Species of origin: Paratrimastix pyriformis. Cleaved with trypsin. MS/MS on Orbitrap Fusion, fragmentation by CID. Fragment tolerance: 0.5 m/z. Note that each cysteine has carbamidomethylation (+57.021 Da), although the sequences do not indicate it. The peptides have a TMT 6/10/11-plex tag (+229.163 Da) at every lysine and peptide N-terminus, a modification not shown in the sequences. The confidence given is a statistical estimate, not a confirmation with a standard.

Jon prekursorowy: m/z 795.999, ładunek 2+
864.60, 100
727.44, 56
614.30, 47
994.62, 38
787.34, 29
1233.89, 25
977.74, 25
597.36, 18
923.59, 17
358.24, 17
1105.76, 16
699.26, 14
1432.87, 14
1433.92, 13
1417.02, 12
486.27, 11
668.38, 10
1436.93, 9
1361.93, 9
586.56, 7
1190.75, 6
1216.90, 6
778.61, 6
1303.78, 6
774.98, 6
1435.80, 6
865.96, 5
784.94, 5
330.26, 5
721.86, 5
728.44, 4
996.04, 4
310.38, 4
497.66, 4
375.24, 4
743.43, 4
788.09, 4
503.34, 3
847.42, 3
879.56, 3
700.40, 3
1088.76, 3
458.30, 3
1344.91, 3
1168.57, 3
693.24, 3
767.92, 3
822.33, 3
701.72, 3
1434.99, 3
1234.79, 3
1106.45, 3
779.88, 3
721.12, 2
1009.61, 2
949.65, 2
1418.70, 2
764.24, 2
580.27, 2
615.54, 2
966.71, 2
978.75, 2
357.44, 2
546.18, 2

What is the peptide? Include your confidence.
QQQLPVAPVILR (high)

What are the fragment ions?
a1: 330.26
b1: 358.24
a2: 458.30
b2: 486.27
b3-NH3 or y5: 597.36
b3: 614.30
y6: 668.38
b4: 727.44
b4 iso1: 728.44
p-H2O^2: 787.34
y8: 864.60
b6: 923.59
a7: 966.71
y9: 977.74
y9 iso1: 978.75
b7: 994.62
y10-NH3: 1088.76
y10: 1105.76
b9: 1190.75
y11: 1233.89
y11 iso1: 1234.79
b10: 1303.78
b11: 1417.02